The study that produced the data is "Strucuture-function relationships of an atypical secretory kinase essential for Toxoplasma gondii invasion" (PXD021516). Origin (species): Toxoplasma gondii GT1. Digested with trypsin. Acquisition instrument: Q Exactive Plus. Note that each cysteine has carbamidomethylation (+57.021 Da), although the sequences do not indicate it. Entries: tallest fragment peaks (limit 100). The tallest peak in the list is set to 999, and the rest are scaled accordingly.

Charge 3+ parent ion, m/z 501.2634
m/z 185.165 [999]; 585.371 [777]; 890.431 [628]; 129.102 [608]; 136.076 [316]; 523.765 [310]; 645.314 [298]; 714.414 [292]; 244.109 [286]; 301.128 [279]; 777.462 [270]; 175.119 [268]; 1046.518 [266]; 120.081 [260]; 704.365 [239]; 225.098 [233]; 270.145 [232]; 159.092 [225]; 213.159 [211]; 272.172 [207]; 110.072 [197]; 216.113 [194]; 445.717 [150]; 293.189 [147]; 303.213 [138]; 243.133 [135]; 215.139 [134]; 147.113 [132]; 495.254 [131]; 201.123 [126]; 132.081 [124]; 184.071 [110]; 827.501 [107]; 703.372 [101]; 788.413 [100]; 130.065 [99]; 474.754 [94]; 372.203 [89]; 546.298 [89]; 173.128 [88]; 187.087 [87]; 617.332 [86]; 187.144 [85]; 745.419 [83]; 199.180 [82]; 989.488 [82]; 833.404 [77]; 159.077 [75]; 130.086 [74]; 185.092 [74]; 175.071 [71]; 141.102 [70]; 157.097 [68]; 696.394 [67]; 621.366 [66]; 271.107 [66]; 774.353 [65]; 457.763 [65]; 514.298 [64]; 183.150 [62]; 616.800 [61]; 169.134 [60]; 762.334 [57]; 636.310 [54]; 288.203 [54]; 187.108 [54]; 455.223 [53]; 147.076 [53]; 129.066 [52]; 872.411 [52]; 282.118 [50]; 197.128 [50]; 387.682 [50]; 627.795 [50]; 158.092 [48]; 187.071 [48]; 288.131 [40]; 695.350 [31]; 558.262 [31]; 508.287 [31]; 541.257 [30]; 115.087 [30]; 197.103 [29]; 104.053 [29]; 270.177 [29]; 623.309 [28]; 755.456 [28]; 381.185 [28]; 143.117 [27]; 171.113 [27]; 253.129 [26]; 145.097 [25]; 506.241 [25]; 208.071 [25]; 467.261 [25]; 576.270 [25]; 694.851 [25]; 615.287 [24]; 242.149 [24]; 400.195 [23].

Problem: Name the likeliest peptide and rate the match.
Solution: LVGWGVGESAQDRK, probability 0.99

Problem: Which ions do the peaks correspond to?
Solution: 129.102 (y1-H2O) | 130.086 (y1-NH3) | 147.113 (y1) | 159.092 (immonium W) | 185.165 (a2) | 213.159 (b2) | 270.177 (b3) | 301.128 (internal GWG) | 303.213 (y2) | 400.195 (internal QDR) | 445.717 (y8^2) | 495.254 (y9^2) | 523.765 (y10^2) | 546.298 (y4) | 616.800 (y11^2) | 617.332 (y5) | 636.310 (y12-H2O^2) | 645.314 (y12^2) | 694.851 (y13^2) | 695.350 (y13^2 13C) | 704.365 (y6) | 833.404 (y7) | 872.411 (y8-H2O) | 890.431 (y8) | 989.488 (y9) | 1046.518 (y10)